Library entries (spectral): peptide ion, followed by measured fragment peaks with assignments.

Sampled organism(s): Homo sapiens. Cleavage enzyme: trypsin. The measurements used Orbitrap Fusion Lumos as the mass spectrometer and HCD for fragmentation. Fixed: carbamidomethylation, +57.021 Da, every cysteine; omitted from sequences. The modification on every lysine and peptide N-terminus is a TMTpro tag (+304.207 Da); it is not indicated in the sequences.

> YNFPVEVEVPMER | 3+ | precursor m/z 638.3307
110.071 [9]  120.081 [49](immonium F)  136.076 [3](immonium Y)
169.133 [20](internal PV-CO)  175.119 [16](y1)  178.408 [58]
183.113 [6]  197.128 [8](internal PV)  201.123 [7](internal VE-CO)
220.645 [3]  229.118 [7](internal VE)  230.170 [4]
266.631 [4](y4²⁺)  288.203 [8]  305.214 [6](cleaved tag)
323.225 [3]  326.171 [17](internal PVE)  358.143 [4](internal PME)
365.198 [3]  413.724 [8]  440.283 [5](a1)
451.320 [30]  468.278 [17](b1)  507.274 [7]
515.228 [15](y4-NH3)  522.358 [5]  532.255 [45](y4)
554.326 [5](a2)  554.847 [8]  564.405 [10]
566.347 [5]  578.516 [4]  582.321 [84](b2)
592.364 [4]  599.327 [4]  620.358 [12]
623.375 [3]  631.323 [28](y5)  651.379 [3]
673.869 [3]  674.120 [4]  674.370 [6]
701.394 [28](a3)  728.893 [3]  729.144 [9]
729.390 [100](b3)  733.442 [5]  742.356 [4](y6-H2O)
748.381 [4]  760.366 [29](y6)  799.102 [3]
859.434 [25](y7)  898.491 [4]  925.511 [8](b5)
936.426 [4]  937.427 [5]  940.484 [3]
966.487 [7]  970.466 [8](y8-H2O)  988.477 [36](y8)
1054.553 [14](b6)  1087.545 [13](y9)  1184.597 [11](y10)
1822.278 [3]
Confidence in the match: confident, 99%